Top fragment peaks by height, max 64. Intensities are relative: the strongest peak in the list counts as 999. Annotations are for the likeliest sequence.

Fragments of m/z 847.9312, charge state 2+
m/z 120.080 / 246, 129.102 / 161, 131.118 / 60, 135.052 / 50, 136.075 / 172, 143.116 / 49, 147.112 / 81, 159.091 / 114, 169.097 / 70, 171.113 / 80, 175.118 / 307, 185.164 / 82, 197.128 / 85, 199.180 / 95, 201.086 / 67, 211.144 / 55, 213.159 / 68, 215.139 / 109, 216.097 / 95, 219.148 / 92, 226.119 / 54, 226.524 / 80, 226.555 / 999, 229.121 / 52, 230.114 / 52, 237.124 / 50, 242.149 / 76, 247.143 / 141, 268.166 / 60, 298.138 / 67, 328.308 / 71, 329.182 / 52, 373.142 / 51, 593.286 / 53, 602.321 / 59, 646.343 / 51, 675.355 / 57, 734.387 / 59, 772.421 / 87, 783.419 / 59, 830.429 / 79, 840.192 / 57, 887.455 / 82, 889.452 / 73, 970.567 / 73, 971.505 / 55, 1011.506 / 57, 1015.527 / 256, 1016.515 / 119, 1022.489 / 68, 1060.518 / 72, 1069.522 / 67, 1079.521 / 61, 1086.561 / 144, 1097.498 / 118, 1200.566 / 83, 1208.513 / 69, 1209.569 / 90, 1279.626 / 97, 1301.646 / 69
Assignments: 175.12 (y1+ +R), 602.32 (y5+), 772.42 (y7+ +AV), 887.46 (y8+ +D), 1015.53 (y10+ +GA), 1086.56 (y11+ +A), 1301.65 (y13+ +TN), 247.14 (b2+ +VF), 1069.52 (y11-NH3+), 219.15 (a2+), 120.08 (imm(F))
Sequence: VFFTNAGADAVENAIR
How sure: secure
Other candidates: none
Mods: none
Elemental formula: C75H115N21O24
Calculated mass: 1693.8424 Da
Precursor error: +3.2 ppm
Share of listed intensity explained: 25%
Bonds covered: 8 of 15
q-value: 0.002

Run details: Sample details: material: tomb wall material. The proteins had been digested by trypsin. Data were collected with HCD fragmentation on Orbitrap Exploris 480.